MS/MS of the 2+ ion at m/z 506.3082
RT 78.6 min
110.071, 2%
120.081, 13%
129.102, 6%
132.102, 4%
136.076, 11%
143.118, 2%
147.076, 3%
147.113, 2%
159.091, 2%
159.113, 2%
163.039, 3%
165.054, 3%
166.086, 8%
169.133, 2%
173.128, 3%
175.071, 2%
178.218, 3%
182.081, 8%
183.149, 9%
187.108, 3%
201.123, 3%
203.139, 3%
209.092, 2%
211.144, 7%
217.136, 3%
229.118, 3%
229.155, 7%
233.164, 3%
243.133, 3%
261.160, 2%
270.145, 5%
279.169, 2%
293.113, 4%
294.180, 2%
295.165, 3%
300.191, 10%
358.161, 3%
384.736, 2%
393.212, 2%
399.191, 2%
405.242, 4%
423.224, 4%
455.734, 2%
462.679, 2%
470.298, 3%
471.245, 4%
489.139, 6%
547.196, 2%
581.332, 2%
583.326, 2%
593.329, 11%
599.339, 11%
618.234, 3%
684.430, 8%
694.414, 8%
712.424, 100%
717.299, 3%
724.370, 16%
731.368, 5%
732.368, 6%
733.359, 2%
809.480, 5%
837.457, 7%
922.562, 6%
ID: KLLDELPIA
Chance of being right: 99%
Next best: nothing close
Modified residues: none; Formula: C47H82N10O14; Monoisotopic mass: 1010.6012 Da; Error: +0.6 ppm; Source protein: Ankyrin repeat and SOCS box protein 7 (ASB7, Q9H672); Residues: 296-304; Taxon: Homo sapiens; Observed mass: 1010.602 Da; Residues whose order the peaks leave open: K1-D4
Identified fragments:
110.071, 2% = unassigned
120.081, 13% = unassigned
129.102, 6% = unassigned
132.102, 4% = unassigned
136.076, 11% = unassigned
143.118, 2% = unassigned
147.076, 3% = unassigned
147.113, 2% = unassigned
159.091, 2% = unassigned
159.113, 2% = unassigned
163.039, 3% = unassigned
165.054, 3% = unassigned
166.086, 8% = unassigned
169.133, 2% = unassigned
173.128, 3% = unassigned
175.071, 2% = unassigned
178.218, 3% = unassigned
182.081, 8% = unassigned
183.149, 9% = unassigned
187.108, 3% = unassigned
201.123, 3% = unassigned
203.139, 3% = y2
209.092, 2% = unassigned
211.144, 7% = unassigned
217.136, 3% = unassigned
229.118, 3% = unassigned
229.155, 7% = unassigned
233.164, 3% = unassigned
243.133, 3% = unassigned
261.160, 2% = unassigned
270.145, 5% = unassigned
279.169, 2% = unassigned
293.113, 4% = unassigned
294.180, 2% = unassigned
295.165, 3% = unassigned
300.191, 10% = y3
358.161, 3% = internal LDE
384.736, 2% = unassigned
393.212, 2% = unassigned
399.191, 2% = unassigned
405.242, 4% = b7(2+)
423.224, 4% = unassigned
455.734, 2% = unassigned
462.679, 2% = unassigned
470.298, 3% = b4
471.245, 4% = internal LLDE
489.139, 6% = unassigned
547.196, 2% = unassigned
581.332, 2% = b5-H2O
583.326, 2% = unassigned
593.329, 11% = unassigned
599.339, 11% = b5
618.234, 3% = unassigned
684.430, 8% = a6
694.414, 8% = b6-H2O
712.424, 100% = b6
717.299, 3% = unassigned
724.370, 16% = unassigned
731.368, 5% = unassigned
732.368, 6% = unassigned
733.359, 2% = unassigned
809.480, 5% = b7
837.457, 7% = unassigned
922.562, 6% = b8

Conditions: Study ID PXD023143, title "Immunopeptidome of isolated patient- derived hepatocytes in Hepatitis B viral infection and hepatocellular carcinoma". In terms of species, the sample is from Homo sapiens. The workflow contained no protease digestion step. The instrument was Orbitrap Fusion Lumos, and the fragmentation method was HCD.